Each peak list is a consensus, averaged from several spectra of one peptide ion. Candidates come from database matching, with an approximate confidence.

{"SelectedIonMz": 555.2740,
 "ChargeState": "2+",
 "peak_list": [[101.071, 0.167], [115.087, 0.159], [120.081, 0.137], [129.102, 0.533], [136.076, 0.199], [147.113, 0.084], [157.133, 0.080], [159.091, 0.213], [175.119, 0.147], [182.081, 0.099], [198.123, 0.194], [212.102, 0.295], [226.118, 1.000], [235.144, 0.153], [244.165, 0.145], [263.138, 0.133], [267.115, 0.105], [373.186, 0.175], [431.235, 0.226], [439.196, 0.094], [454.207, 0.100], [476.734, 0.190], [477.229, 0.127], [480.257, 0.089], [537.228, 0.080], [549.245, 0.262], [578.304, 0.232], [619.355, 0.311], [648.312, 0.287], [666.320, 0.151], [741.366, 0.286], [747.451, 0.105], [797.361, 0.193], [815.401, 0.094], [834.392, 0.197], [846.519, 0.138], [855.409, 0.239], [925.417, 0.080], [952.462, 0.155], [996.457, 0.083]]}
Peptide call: IAQMADAFSR (0.99)
Elemental formula: C47H76N14O15S; Monoisotopic mass: 1108.5335 Da; Intensity explained: 20%
Peak assignments:
  101.071 imm Q
  120.081 imm F
  157.133 a2
  175.119 y1
  454.207 y8-H2O 2+
  480.257 y4
  648.312 y6-H2O
  666.320 y6
  797.361 y7
  925.417 y8
  996.457 y9

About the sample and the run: The analysed material came from Escherichia coli. Which fragmentation method? HCD.